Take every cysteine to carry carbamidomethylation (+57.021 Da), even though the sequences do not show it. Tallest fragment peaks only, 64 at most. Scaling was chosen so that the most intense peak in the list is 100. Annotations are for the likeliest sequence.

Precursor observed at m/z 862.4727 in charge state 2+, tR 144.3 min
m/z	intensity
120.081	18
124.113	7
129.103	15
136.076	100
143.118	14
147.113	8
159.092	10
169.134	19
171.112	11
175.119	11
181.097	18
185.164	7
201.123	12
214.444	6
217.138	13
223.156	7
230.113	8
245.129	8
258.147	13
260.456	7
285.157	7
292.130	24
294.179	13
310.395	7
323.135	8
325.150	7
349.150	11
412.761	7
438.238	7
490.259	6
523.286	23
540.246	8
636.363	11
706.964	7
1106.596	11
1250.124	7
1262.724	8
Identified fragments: imm(Y) = 136.076, internal-YQ = 292.130, y4 = 523.286, imm(F) = 120.081, y1-18 = 129.103, a2 = 143.118, y2 = 294.179, internal-YQG = 349.150, y5 = 636.363, b2 = 171.112, y1 = 147.113, internal-QT = 230.113, y11 = 1262.724, internal-QGV = 285.157
Sequences that fit:
- GLYQGVLQQTLTQFK: 90%
Mods: none
Molecular formula: C79H126N20O23
Error: +0.2 ppm
Intensity explained: 56%
Bonds covered: 6 of 14
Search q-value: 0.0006
Taxon: Proteus mirabilis
Precursor neutral mass: 1722.931 Da
Order not fixed by the main ion series: G1-L2, Y3-Q4, G5-T10, T12-Q13

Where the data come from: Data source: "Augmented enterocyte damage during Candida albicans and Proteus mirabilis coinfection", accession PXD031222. Organisms in this study: Candida albicans and Proteus mirabilis HI4320. Sample details: strain: HI4320; medium: KBM cell culture medium; treatment: none (unconditioned medium); time: 5 h. Proteolysis: trypsin. The spectra were recorded on Q Exactive HF.